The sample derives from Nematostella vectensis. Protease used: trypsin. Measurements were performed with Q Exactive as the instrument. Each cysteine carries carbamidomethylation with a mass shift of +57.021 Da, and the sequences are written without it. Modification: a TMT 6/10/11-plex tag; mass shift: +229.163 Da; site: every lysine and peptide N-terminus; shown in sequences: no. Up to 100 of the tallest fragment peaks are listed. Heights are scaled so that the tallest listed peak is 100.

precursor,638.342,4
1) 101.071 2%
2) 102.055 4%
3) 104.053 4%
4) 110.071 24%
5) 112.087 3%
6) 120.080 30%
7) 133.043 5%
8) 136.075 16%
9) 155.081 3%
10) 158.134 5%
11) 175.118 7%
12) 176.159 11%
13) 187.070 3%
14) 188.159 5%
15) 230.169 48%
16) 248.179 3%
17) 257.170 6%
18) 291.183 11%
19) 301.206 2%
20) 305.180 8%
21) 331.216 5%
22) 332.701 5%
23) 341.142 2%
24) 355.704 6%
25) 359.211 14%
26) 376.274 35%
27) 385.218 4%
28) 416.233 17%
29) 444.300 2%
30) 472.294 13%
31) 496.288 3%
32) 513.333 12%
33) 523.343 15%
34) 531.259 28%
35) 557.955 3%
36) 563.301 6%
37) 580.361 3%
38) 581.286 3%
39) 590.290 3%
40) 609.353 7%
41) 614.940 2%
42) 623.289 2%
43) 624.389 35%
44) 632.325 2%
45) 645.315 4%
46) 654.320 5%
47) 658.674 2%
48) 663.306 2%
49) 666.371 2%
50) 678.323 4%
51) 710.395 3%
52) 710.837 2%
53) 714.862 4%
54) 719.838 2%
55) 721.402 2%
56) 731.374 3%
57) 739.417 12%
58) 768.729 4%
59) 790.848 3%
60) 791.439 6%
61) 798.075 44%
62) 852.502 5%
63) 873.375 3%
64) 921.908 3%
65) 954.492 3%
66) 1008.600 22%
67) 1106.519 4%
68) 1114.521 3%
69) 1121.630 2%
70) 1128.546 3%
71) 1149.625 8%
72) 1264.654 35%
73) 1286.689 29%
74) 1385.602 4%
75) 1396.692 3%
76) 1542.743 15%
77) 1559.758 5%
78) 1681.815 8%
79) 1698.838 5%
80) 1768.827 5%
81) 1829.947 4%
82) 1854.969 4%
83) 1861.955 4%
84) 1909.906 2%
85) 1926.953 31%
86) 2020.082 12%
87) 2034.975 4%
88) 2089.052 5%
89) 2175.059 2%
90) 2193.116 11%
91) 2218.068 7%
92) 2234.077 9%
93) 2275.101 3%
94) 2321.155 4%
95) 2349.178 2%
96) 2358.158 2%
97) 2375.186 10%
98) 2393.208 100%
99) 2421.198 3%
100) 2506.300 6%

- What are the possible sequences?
  EGDFNKDYDRLDTFK, secure

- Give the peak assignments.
  102.055 immonium E, 112.087 immonium R-NH3, 120.080 immonium F, 136.075 immonium Y, 230.169 intact tag, 331.216 a1, 359.211 b1, 376.274 y1, 385.218 DRL internal, 416.233 b2, 496.288 y6-NH3++, 523.343 y2, 531.259 b3, 624.389 y3, 678.323 b4, 721.402 y4-H2O, 739.417 y4, 852.502 y5, 1008.600 y6, 1121.630 a6, 1149.625 b6, 1264.654 b7, 1286.689 y8, 1542.743 b9, 1681.815 b10-NH3, 1698.838 b10, 1926.953 b12, 2020.082 y12, 2175.059 b14

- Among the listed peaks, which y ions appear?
  y1, y2, y3, y4, y5, y6, y8 and y12.

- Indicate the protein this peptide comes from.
  Thioredoxin domain-containing protein (NEMVEDRAFT_v1g104241, A7S4E6), residues 80 to 94.

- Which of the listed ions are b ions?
  b1, b2, b3, b4, b6, b7, b9, b10, b12 and b14.

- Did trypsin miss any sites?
  2, after K6 and R10.